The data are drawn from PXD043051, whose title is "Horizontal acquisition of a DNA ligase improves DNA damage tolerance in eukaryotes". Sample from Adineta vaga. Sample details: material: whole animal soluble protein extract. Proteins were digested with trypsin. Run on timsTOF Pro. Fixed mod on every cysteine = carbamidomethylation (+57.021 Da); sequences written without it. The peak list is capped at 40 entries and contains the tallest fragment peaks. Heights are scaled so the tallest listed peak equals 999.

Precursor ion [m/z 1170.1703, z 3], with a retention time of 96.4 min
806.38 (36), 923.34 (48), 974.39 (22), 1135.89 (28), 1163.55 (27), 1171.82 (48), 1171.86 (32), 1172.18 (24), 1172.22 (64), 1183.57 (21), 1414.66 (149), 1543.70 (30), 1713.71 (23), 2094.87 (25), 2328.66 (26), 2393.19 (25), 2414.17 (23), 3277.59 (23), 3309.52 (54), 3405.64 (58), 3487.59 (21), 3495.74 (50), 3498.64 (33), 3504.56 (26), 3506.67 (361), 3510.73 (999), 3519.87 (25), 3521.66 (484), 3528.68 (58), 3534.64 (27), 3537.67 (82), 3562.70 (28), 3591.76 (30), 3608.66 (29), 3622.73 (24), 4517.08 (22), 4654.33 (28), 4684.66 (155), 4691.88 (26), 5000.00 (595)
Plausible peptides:
#1 YPGCACDVPSNLYSFSFEPNPNWSYFFSR (60%)
What each peak is: {"806.38": "y(6)", "1414.66": "y(11)", "1543.70": "y(12)", "923.34": "b(8)", "2094.87": "b(18)", "1713.71": "b(15)-H2O"}